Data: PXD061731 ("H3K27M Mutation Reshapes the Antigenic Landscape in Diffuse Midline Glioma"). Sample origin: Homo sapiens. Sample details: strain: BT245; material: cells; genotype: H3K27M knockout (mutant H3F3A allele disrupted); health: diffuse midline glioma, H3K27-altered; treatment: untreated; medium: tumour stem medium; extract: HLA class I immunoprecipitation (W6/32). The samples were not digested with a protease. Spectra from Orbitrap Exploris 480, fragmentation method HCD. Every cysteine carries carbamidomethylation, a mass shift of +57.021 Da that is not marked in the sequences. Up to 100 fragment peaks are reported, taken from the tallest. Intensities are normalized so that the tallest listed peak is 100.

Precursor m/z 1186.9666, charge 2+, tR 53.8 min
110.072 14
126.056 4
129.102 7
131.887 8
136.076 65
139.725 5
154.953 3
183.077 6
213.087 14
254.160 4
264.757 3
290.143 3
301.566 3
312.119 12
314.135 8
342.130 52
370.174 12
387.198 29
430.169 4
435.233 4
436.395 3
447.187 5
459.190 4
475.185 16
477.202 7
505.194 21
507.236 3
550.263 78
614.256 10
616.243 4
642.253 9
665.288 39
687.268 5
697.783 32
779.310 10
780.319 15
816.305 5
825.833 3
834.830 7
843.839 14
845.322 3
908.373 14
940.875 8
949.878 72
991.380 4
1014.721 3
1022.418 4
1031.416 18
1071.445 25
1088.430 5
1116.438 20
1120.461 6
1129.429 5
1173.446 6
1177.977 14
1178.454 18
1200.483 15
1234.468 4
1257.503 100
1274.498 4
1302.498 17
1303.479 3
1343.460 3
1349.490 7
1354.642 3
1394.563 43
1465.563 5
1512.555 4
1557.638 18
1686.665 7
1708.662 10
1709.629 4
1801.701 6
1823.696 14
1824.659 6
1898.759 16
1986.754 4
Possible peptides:
* (pyro)-QAEYPDEYHGEYQDDYPRD [very strong]
Mods: cyclisation to pyroglutamate on the N-terminus
Elemental formula: C104H133N25O40
Calculated mass: 2371.9142 Da
Precursor error: +1.9 ppm
Intensity explained: 87%
Cleavages seen: 17 of 18
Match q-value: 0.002
Taxon: Homo sapiens
Neutral mass: 2371.919 Da
Fragment ions: 110.072 H immonium, 136.076 Y immonium, 183.077 b2, 213.087 PD internal, 254.160 PR internal, 290.143 y2, 312.119 b3, 342.130 PDE internal, 370.174 y3-NH3, 387.198 y3, 447.187 a4, 475.185 b4, 505.194 EYPD internal, 550.263 y4, 642.253 PDEYH internal, 665.288 y5, 687.268 b6, 697.783 y11^2+, 779.310 y12^2+, 780.319 y6, 816.305 b7, 834.830 y13-H2O^2+, 843.839 y13^2+, 908.373 y7, 940.875 y15-H2O^2+, 949.878 y15^2+, 1022.418 y16-H2O^2+, 1031.416 y16^2+, 1071.445 y8, 1088.430 a9, 1116.438 b9, 1120.461 b18^2+, 1173.446 b10, 1177.977 p-H2O^2+, 1178.454 p-NH3^2+, 1200.483 y9, 1257.503 y10, 1274.498 a11, 1302.498 b11, 1394.563 y11, 1465.563 b12, 1557.638 y12, 1686.665 y13, 1708.662 b14, 1801.701 y14, 1823.696 b15, 1898.759 y15, 1986.754 b16